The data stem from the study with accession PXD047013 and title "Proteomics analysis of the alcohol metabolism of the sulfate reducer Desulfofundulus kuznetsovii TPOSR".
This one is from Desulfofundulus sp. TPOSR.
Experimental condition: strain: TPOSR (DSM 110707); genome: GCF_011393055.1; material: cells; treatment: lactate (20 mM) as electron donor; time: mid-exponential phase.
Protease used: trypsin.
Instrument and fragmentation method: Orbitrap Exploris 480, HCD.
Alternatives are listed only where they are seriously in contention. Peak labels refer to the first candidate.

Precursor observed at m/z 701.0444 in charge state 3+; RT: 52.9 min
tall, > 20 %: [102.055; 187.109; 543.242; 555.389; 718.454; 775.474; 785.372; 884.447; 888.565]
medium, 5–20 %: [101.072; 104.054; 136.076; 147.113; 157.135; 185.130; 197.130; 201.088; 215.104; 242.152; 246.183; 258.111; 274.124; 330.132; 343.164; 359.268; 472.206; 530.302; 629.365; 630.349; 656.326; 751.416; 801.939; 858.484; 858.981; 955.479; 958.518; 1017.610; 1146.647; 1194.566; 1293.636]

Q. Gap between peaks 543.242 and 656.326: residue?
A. It works out to 113.084, which fits leucine or isoleucine (L/I) (residue mass 113.084).

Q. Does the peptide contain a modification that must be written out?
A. No, none to report.

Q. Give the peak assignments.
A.
Imm-Q 101.072
Imm-E 102.055
Imm-Y 136.076
y1 147.113
AL-CO internal 157.135
AL internal 185.130
a2 187.109
PV internal 197.130
EA internal 201.088
b2 215.104
y2 246.183
QE internal 258.111
AEE internal 330.132
b3 343.164
y3 359.268
b4 472.206
b5 543.242
y5 555.389
b6 656.326
y6 718.454
y7 775.474
b7 785.372
b8 884.447
y8 888.565
b9 955.479
y9 1017.610
y10 1146.647

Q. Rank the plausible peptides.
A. DVQEALEVAEEIGYPVLVK [0.99]

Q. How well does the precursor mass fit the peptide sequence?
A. Calculated m/z 701.0403 implies an error of +5.9 ppm.

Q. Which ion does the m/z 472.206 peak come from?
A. m/z 472.206: b4, the first 4 residues (DVQE), charge 1+.

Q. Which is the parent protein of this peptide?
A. Biotin carboxylase (SAMN02745219_01776, A0A1M6GLE0, Desulfofundulus thermosubterraneus), residues 140 to 158.